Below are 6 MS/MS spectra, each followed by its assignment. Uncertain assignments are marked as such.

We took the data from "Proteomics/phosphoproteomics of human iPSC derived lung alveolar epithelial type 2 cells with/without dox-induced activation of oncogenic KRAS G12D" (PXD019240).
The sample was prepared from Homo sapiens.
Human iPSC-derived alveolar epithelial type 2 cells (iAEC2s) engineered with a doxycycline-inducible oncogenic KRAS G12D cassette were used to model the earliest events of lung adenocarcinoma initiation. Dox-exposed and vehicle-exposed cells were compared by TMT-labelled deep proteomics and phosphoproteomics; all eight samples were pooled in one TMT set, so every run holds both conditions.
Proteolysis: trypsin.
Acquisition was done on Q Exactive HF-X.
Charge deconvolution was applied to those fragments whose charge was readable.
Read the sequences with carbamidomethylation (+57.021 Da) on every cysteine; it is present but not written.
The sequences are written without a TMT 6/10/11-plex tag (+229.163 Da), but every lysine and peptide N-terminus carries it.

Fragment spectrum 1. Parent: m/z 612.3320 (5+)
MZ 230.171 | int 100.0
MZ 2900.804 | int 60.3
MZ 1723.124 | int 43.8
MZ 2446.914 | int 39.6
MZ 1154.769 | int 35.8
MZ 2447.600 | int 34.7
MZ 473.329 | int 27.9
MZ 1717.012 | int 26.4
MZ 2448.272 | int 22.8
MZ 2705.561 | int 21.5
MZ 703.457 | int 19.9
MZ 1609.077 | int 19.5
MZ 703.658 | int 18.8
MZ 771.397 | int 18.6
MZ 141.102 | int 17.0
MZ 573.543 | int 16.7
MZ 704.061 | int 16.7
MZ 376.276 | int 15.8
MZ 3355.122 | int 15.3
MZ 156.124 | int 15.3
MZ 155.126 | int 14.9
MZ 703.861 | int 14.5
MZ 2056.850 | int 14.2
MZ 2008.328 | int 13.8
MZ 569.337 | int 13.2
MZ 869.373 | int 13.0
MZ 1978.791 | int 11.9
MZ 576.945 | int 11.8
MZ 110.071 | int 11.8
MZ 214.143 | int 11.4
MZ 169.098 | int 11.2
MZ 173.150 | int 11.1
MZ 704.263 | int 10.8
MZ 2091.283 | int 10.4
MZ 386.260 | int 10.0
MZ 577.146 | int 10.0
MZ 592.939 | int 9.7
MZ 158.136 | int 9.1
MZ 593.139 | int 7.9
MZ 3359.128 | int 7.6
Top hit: RNS(+79.97)SDS(+79.97)AIDNPKPNKLPK
Posterior probability: 0.65
Other candidates: RNSS(+79.97)DS(+79.97)AIDNPKPNKLPK - 0.20
Ion assignments (best match):
MZ 230.171 | int 100.0 | id tag ion
MZ 2900.804 | int 60.3 | id none
MZ 1723.124 | int 43.8 | id y9
MZ 2446.914 | int 39.6 | id none
MZ 1154.769 | int 35.8 | id y6
MZ 2447.600 | int 34.7 | id none
MZ 473.329 | int 27.9 | id y2
MZ 1717.012 | int 26.4 | id none
MZ 2448.272 | int 22.8 | id none
MZ 2705.561 | int 21.5 | id none
MZ 703.457 | int 19.9 | id none
MZ 1609.077 | int 19.5 | id y8
MZ 703.658 | int 18.8 | id none
MZ 771.397 | int 18.6 | id b5-98
MZ 141.102 | int 17.0 | id none
MZ 573.543 | int 16.7 | id none
MZ 704.061 | int 16.7 | id none
MZ 376.276 | int 15.8 | id y1
MZ 3355.122 | int 15.3 | id none
MZ 156.124 | int 15.3 | id none
MZ 155.126 | int 14.9 | id none
MZ 703.861 | int 14.5 | id none
MZ 2056.850 | int 14.2 | id none
MZ 2008.328 | int 13.8 | id none
MZ 569.337 | int 13.2 | id b3-98
MZ 869.373 | int 13.0 | id b5
MZ 1978.791 | int 11.9 | id none
MZ 576.945 | int 11.8 | id none
MZ 110.071 | int 11.8 | id none
MZ 214.143 | int 11.4 | id none
MZ 169.098 | int 11.2 | id none
MZ 173.150 | int 11.1 | id none
MZ 704.263 | int 10.8 | id none
MZ 2091.283 | int 10.4 | id y13-98
MZ 386.260 | int 10.0 | id none
MZ 577.146 | int 10.0 | id none
MZ 592.939 | int 9.7 | id none
MZ 158.136 | int 9.1 | id none
MZ 593.139 | int 7.9 | id none
MZ 3359.128 | int 7.6 | id none

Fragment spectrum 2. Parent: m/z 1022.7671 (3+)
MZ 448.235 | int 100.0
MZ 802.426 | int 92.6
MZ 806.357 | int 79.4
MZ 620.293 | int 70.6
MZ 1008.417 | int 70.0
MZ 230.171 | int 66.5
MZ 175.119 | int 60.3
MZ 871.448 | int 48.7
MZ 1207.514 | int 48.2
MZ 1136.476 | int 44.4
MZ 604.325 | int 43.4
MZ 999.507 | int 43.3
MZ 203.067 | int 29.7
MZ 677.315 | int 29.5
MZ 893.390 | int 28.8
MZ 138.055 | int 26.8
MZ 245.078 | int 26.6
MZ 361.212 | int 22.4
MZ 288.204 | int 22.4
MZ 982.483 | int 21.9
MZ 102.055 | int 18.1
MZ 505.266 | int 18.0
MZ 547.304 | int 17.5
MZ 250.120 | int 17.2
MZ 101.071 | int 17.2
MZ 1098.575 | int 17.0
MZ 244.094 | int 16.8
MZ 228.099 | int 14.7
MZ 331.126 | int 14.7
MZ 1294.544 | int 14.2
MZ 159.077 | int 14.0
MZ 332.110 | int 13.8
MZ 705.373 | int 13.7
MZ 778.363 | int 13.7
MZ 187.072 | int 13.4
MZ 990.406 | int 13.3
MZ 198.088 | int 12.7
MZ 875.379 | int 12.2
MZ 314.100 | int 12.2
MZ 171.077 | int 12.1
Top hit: MGSDGESDQASGTSSDEVQS(+79.97)PTGVCLR
Posterior probability: 0.99
Mods: phosphorylation on S20; Calculated monoisotopic mass: 3065.2794 Da; Error: +0.0 ppm; Intensity explained: 92%
Ion assignments:
MZ 448.235 | int 100.0 | id y3
MZ 802.426 | int 92.6 | id y7
MZ 806.357 | int 79.4 | id b6
MZ 620.293 | int 70.6 | id b4
MZ 1008.417 | int 70.0 | id b8
MZ 230.171 | int 66.5 | id tag ion
MZ 175.119 | int 60.3 | id y1
MZ 871.448 | int 48.7 | id y8-98
MZ 1207.514 | int 48.2 | id b10
MZ 1136.476 | int 44.4 | id b9
MZ 604.325 | int 43.4 | id y5
MZ 999.507 | int 43.3 | id y9-98
MZ 203.067 | int 29.7 | id int(SD)
MZ 677.315 | int 29.5 | id b5
MZ 893.390 | int 28.8 | id b7
MZ 138.055 | int 26.8 | id none
MZ 245.078 | int 26.6 | id int(DE)
MZ 361.212 | int 22.4 | id b1
MZ 288.204 | int 22.4 | id y2
MZ 982.483 | int 21.9 | id none
MZ 102.055 | int 18.1 | id imm. E
MZ 505.266 | int 18.0 | id b3
MZ 547.304 | int 17.5 | id y4
MZ 250.120 | int 17.2 | id none
MZ 101.071 | int 17.2 | id imm. Q
MZ 1098.575 | int 17.0 | id y10-98
MZ 244.094 | int 16.8 | id int(DQ)
MZ 228.099 | int 14.7 | id none
MZ 331.126 | int 14.7 | id int(SDQ)
MZ 1294.544 | int 14.2 | id b11
MZ 159.077 | int 14.0 | id int(AS)
MZ 332.110 | int 13.8 | id int(ESD)
MZ 705.373 | int 13.7 | id y6
MZ 778.363 | int 13.7 | id a6
MZ 187.072 | int 13.4 | id int(GE)
MZ 990.406 | int 13.3 | id b8-18
MZ 198.088 | int 12.7 | id none
MZ 875.379 | int 12.2 | id b7-18
MZ 314.100 | int 12.2 | id int(ESD-18)
MZ 171.077 | int 12.1 | id none

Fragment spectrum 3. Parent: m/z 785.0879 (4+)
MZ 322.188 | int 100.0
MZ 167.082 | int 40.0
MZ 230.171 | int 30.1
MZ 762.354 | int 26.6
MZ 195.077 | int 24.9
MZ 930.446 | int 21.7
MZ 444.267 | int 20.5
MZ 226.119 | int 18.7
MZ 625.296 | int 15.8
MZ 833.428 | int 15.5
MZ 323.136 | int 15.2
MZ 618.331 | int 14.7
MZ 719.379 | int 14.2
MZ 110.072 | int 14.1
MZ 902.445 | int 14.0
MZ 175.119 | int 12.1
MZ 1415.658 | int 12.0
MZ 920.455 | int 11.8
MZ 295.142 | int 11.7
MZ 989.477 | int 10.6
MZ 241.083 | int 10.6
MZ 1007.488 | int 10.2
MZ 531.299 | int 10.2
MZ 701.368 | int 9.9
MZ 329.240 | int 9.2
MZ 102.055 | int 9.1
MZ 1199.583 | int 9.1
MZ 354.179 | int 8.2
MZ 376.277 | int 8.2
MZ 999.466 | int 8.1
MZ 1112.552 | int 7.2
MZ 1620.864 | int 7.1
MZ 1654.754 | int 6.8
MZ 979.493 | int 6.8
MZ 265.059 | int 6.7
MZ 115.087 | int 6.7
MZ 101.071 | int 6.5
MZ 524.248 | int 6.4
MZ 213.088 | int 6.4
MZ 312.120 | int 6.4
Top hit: VDSSTNSSPS(+79.97)PQQSESLS(+79.97)PAHTSDFR
Posterior probability: 0.90
Mods: phosphorylation on S10 and phosphorylation on S18; Calculated monoisotopic mass: 3136.3227 Da; Error: -0.1 ppm; Intensity explained: 76%
Ion assignments:
MZ 322.188 | int 100.0 | id y2
MZ 167.082 | int 40.0 | id none
MZ 230.171 | int 30.1 | id tag ion
MZ 762.354 | int 26.6 | id y6
MZ 195.077 | int 24.9 | id none
MZ 930.446 | int 21.7 | id y8
MZ 444.267 | int 20.5 | id b2
MZ 226.119 | int 18.7 | id int(PQ)
MZ 625.296 | int 15.8 | id y5
MZ 833.428 | int 15.5 | id b6
MZ 323.136 | int 15.2 | id none
MZ 618.331 | int 14.7 | id b4
MZ 719.379 | int 14.2 | id b5
MZ 110.072 | int 14.1 | id imm. H
MZ 902.445 | int 14.0 | id b7-18
MZ 175.119 | int 12.1 | id y1
MZ 1415.658 | int 12.0 | id y13-98
MZ 920.455 | int 11.8 | id b7
MZ 295.142 | int 11.7 | id none
MZ 989.477 | int 10.6 | id b8-18
MZ 241.083 | int 10.6 | id none
MZ 1007.488 | int 10.2 | id b8
MZ 531.299 | int 10.2 | id b3
MZ 701.368 | int 9.9 | id b5-18
MZ 329.240 | int 9.2 | id b1
MZ 102.055 | int 9.1 | id imm. E
MZ 1199.583 | int 9.1 | id y11-98
MZ 354.179 | int 8.2 | id int(PQQ)
MZ 376.277 | int 8.2 | id none
MZ 999.466 | int 8.1 | id y9-98
MZ 1112.552 | int 7.2 | id y10-98
MZ 1620.864 | int 7.1 | id none
MZ 1654.754 | int 6.8 | id none
MZ 979.493 | int 6.8 | id a8
MZ 265.059 | int 6.7 | id int(PS(+79.97))
MZ 115.087 | int 6.7 | id none
MZ 101.071 | int 6.5 | id imm. Q
MZ 524.248 | int 6.4 | id y4
MZ 213.088 | int 6.4 | id none
MZ 312.120 | int 6.4 | id none

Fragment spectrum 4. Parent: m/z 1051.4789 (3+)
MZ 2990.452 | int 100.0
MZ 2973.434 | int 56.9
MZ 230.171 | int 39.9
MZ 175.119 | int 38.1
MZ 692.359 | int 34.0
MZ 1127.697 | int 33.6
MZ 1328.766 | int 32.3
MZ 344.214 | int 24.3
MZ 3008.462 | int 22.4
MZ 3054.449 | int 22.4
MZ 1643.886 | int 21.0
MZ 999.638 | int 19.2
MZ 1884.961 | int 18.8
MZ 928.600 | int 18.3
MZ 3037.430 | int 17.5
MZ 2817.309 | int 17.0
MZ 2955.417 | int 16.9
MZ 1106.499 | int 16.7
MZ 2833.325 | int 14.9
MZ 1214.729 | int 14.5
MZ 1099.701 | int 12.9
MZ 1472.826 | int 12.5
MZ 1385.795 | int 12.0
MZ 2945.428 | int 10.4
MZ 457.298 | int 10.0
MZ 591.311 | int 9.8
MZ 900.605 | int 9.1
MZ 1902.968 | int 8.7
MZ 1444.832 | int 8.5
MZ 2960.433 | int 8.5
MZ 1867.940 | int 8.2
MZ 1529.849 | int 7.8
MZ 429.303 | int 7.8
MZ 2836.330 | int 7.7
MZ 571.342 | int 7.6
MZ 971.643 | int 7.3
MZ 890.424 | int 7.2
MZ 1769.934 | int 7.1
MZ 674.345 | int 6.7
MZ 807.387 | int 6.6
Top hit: NINKAQSNGSGNGSDS(+79.97)EM(+15.99)DTSSLER
Posterior probability: 0.60
Other candidates: NINKAQSNGSGNGS(+79.97)DSEM(+15.99)DTSSLER - 0.40
Ion assignments (best match):
MZ 2990.452 | int 100.0 | id none
MZ 2973.434 | int 56.9 | id none
MZ 230.171 | int 39.9 | id tag ion
MZ 175.119 | int 38.1 | id y1
MZ 692.359 | int 34.0 | id y6
MZ 1127.697 | int 33.6 | id b6
MZ 1328.766 | int 32.3 | id b8
MZ 344.214 | int 24.3 | id b1
MZ 3008.462 | int 22.4 | id none
MZ 3054.449 | int 22.4 | id none
MZ 1643.886 | int 21.0 | id b12
MZ 999.638 | int 19.2 | id b5
MZ 1884.961 | int 18.8 | id b15-18
MZ 928.600 | int 18.3 | id b4
MZ 3037.430 | int 17.5 | id none
MZ 2817.309 | int 17.0 | id none
MZ 2955.417 | int 16.9 | id none
MZ 1106.499 | int 16.7 | id none
MZ 2833.325 | int 14.9 | id none
MZ 1214.729 | int 14.5 | id b7
MZ 1099.701 | int 12.9 | id a6
MZ 1472.826 | int 12.5 | id b10
MZ 1385.795 | int 12.0 | id b9
MZ 2945.428 | int 10.4 | id none
MZ 457.298 | int 10.0 | id b2
MZ 591.311 | int 9.8 | id y5
MZ 900.605 | int 9.1 | id a4
MZ 1902.968 | int 8.7 | id b15
MZ 1444.832 | int 8.5 | id a10
MZ 2960.433 | int 8.5 | id none
MZ 1867.940 | int 8.2 | id none
MZ 1529.849 | int 7.8 | id b11
MZ 429.303 | int 7.8 | id a2
MZ 2836.330 | int 7.7 | id none
MZ 571.342 | int 7.6 | id b3
MZ 971.643 | int 7.3 | id a5
MZ 890.424 | int 7.2 | id y8-64
MZ 1769.934 | int 7.1 | id b14-18
MZ 674.345 | int 6.7 | id y6-18
MZ 807.387 | int 6.6 | id y7

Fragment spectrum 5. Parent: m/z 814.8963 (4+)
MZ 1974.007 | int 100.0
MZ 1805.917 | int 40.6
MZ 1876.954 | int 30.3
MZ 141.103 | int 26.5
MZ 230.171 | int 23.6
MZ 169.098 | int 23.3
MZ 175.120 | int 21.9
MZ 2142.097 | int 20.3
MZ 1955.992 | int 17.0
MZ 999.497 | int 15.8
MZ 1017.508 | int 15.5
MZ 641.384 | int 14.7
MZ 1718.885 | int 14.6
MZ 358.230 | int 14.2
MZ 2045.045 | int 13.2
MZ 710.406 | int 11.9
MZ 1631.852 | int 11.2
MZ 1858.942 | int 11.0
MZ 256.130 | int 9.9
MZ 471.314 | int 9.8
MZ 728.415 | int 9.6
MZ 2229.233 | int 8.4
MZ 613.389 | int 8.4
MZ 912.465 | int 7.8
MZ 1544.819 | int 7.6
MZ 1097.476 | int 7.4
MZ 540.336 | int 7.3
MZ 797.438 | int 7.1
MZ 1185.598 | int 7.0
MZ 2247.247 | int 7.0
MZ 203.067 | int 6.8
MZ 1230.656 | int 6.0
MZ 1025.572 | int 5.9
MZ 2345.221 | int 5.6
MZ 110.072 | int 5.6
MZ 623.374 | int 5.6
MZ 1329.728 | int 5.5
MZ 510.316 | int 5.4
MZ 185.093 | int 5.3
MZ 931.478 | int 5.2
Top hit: QLS(+79.97)TSSDSPAPASSSSQVTASTSQQPVRR
Posterior probability: 0.70
Other candidates: QLST(+79.97)SSDSPAPASSSSQVTASTSQQPVRR - 0.10; QLSTSSDS(+79.97)PAPASSSSQVTASTSQQPVRR - 0.10; QLSTS(+79.97)SDSPAPASSSSQVTASTSQQPVRR - 0.05
Ion assignments (best match):
MZ 1974.007 | int 100.0 | id y19
MZ 1805.917 | int 40.6 | id y17
MZ 1876.954 | int 30.3 | id y18
MZ 141.103 | int 26.5 | id int(PA-28)
MZ 230.171 | int 23.6 | id tag ion
MZ 169.098 | int 23.3 | id int(PA)
MZ 175.120 | int 21.9 | id y1
MZ 2142.097 | int 20.3 | id y21
MZ 1955.992 | int 17.0 | id y19-18
MZ 999.497 | int 15.8 | id none
MZ 1017.508 | int 15.5 | id b8-98
MZ 641.384 | int 14.7 | id b4-98
MZ 1718.885 | int 14.6 | id y16
MZ 358.230 | int 14.2 | id b1
MZ 2045.045 | int 13.2 | id y20
MZ 710.406 | int 11.9 | id none
MZ 1631.852 | int 11.2 | id y15
MZ 1858.942 | int 11.0 | id y18-18
MZ 256.130 | int 9.9 | id int(SPA)
MZ 471.314 | int 9.8 | id b2
MZ 728.415 | int 9.6 | id b5-98
MZ 2229.233 | int 8.4 | id none
MZ 613.389 | int 8.4 | id none
MZ 912.465 | int 7.8 | id none
MZ 1544.819 | int 7.6 | id y14
MZ 1097.476 | int 7.4 | id b8-18
MZ 540.336 | int 7.3 | id b3-98
MZ 797.438 | int 7.1 | id none
MZ 1185.598 | int 7.0 | id b10-98
MZ 2247.247 | int 7.0 | id none
MZ 203.067 | int 6.8 | id int(SD)
MZ 1230.656 | int 6.0 | id y11
MZ 1025.572 | int 5.9 | id none
MZ 2345.221 | int 5.6 | id none
MZ 110.072 | int 5.6 | id none
MZ 623.374 | int 5.6 | id none
MZ 1329.728 | int 5.5 | id y12
MZ 510.316 | int 5.4 | id y4-17
MZ 185.093 | int 5.3 | id int(SP)
MZ 931.478 | int 5.2 | id none

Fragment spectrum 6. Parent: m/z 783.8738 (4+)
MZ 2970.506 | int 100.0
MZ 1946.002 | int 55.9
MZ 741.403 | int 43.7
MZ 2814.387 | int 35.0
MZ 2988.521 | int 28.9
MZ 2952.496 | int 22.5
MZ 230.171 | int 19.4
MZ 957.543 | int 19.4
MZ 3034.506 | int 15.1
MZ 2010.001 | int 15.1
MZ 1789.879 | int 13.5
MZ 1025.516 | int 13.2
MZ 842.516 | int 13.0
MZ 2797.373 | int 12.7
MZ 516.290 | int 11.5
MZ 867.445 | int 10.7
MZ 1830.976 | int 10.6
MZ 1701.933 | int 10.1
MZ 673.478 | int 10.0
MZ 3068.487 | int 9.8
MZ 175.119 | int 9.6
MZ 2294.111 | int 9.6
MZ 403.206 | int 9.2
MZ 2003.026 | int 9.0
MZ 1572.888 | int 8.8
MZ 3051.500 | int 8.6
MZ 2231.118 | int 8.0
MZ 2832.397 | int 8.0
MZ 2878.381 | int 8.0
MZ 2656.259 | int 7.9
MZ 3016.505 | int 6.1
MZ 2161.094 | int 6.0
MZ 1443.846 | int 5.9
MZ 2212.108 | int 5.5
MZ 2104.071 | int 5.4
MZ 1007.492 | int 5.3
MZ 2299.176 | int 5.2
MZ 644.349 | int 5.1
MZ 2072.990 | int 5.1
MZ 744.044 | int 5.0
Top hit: GM(+15.99)KDDKEEEEDGTGS(+79.97)PQLNNR
Posterior probability: 0.85
Mods: oxidation on M2 and phosphorylation on S15; Calculated monoisotopic mass: 3131.4687 Da; Error: -0.8 ppm; Intensity explained: 49%; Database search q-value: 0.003
Ion assignments:
MZ 2970.506 | int 100.0 | id none
MZ 1946.002 | int 55.9 | id b11-64
MZ 741.403 | int 43.7 | id y6
MZ 2814.387 | int 35.0 | id none
MZ 2988.521 | int 28.9 | id none
MZ 2952.496 | int 22.5 | id none
MZ 230.171 | int 19.4 | id tag ion
MZ 957.543 | int 19.4 | id b5-64
MZ 3034.506 | int 15.1 | id none
MZ 2010.001 | int 15.1 | id b11
MZ 1789.879 | int 13.5 | id none
MZ 1025.516 | int 13.2 | id y10-98
MZ 842.516 | int 13.0 | id b4-64
MZ 2797.373 | int 12.7 | id none
MZ 516.290 | int 11.5 | id y4
MZ 867.445 | int 10.7 | id y8-98
MZ 1830.976 | int 10.6 | id b10-64
MZ 1701.933 | int 10.1 | id b9-64
MZ 673.478 | int 10.0 | id none
MZ 3068.487 | int 9.8 | id none
MZ 175.119 | int 9.6 | id y1
MZ 2294.111 | int 9.6 | id b15-98
MZ 403.206 | int 9.2 | id y3
MZ 2003.026 | int 9.0 | id b12-64
MZ 1572.888 | int 8.8 | id b8-64
MZ 3051.500 | int 8.6 | id none
MZ 2231.118 | int 8.0 | id none
MZ 2832.397 | int 8.0 | id none
MZ 2878.381 | int 8.0 | id none
MZ 2656.259 | int 7.9 | id none
MZ 3016.505 | int 6.1 | id none
MZ 2161.094 | int 6.0 | id b14-64
MZ 1443.846 | int 5.9 | id b7-64
MZ 2212.108 | int 5.5 | id none
MZ 2104.071 | int 5.4 | id b13-64
MZ 1007.492 | int 5.3 | id y16-98^2
MZ 2299.176 | int 5.2 | id none
MZ 644.349 | int 5.1 | id y5
MZ 2072.990 | int 5.1 | id none
MZ 744.044 | int 5.0 | id none